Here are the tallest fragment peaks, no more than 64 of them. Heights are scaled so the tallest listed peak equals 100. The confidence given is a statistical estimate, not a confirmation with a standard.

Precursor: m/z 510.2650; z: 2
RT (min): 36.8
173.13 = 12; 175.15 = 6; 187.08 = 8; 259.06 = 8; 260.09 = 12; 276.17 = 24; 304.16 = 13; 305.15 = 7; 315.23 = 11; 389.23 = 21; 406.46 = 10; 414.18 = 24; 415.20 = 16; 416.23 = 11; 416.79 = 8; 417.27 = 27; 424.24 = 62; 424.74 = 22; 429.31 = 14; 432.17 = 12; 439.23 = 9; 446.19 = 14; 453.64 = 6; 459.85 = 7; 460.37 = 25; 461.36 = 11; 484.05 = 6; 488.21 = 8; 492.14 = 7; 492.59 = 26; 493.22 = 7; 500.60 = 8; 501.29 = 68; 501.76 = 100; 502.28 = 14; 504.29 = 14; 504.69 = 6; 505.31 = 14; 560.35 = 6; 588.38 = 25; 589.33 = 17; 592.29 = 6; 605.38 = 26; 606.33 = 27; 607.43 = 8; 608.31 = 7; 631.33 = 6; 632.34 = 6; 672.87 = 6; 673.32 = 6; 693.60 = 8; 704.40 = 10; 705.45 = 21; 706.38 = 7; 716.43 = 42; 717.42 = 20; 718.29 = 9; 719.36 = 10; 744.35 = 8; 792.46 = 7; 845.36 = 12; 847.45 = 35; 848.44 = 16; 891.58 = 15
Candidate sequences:
- TAMQQALTR 99%
Formula: C41H74N14O14S; Monoisotopic mass: 1018.5230 Da; Cleavages seen: 8 of 8; Protein: SRP54-type proteins GTP-binding domain-containing protein (AB1Y20_015725, A0AB34K194); Order not shown by the fragments: none
Annotation: y1+ = 175.15, y3+ = 389.23, y4+ = 460.37, y5+ = 588.38, y6+ = 716.43, y7+ = 847.45, y7++ = 424.24, y8++ = 459.85, b2+ = 173.13, b3+ = 304.16, b4+ = 432.17, b5+ = 560.35, b6+ = 631.33, b7+ = 744.35, b8+ = 845.36, y2-NH3+ = 259.06, b4-H2O+ = 414.18, y2+ or a3+ = 276.17, parent-H2O++ = 501.76, y4+ 13C = 461.36, y6+ 13C = 717.42, y7+ 13C = 848.44

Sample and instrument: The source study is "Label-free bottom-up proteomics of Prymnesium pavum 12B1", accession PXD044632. Material from Prymnesium parvum was analysed. Sample conditions: strain: 12B1; material: lyophilized cell pellet; extract: tryptic peptides (urea/SDS lysate). Cleaved with trypsin. Precursors were fragmented using CID; instrument: Orbitrap Fusion. The fragment scans are low resolution (about ±0.5 m/z).